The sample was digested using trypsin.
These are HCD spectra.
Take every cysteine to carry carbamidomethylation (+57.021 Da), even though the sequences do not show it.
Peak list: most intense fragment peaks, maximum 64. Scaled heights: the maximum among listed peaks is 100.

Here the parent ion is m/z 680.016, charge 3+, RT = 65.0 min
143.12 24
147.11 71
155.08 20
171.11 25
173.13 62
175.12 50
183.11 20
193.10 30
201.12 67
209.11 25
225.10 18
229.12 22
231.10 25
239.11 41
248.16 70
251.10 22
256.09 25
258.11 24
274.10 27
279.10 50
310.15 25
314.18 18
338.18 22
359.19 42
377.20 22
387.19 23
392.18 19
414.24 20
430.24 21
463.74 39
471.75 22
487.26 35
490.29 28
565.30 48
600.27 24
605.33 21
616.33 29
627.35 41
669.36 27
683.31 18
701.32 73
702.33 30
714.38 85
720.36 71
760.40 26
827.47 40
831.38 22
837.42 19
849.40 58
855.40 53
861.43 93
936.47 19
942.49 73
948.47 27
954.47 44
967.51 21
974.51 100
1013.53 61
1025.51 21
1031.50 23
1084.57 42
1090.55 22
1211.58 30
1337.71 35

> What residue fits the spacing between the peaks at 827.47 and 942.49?
The two peaks differ by 115.02; this matches aspartate (D), residue mass 115.03.

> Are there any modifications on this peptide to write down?
No reportable modification.

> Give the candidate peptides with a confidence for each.
YDIAHTPGVAADLSHIETK (almost certain, 99%)

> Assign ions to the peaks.
143.12 int. VA-CO, 147.11 y1, 155.08 int. PG, 171.11 int. VA, 173.13 int. LS-CO, 183.11 int. LS-H2O, 201.12 int. LS, 209.11 int. AH, 225.10 int. SH, 229.12 int. DI, 231.10 int. ET, 239.11 int. HT, 248.16 y2, 251.10 a2, 258.11 int. AAD, 279.10 b2, 310.15 int. AHT, 314.18 y5²⁺, 338.18 int. LSH, 359.19 y3-H2O, 377.20 y3, 387.19 int. ADLS, 392.18 b3, 414.24 y7²⁺, 471.75 y8²⁺, 490.29 y4, 627.35 y5, 669.36 y13²⁺, 683.31 b6-H2O, 714.38 y6, 827.47 y7, 855.40 b8, 936.47 b9-H2O, 942.49 y8, 954.47 b9, 1013.53 y9, 1025.51 b10, 1084.57 y10, 1211.58 b12, 1337.71 y13

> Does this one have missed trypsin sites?
There are none.

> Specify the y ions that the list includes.
y1, y2, y3, y4, y5, y6, y7, y8, y9, y10 and y13.

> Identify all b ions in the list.
b2, b3, b8, b9, b10 and b12.

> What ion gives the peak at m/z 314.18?
m/z 314.18 corresponds to y5²⁺, i.e. the last 5 residues (HIETK), charge 2+.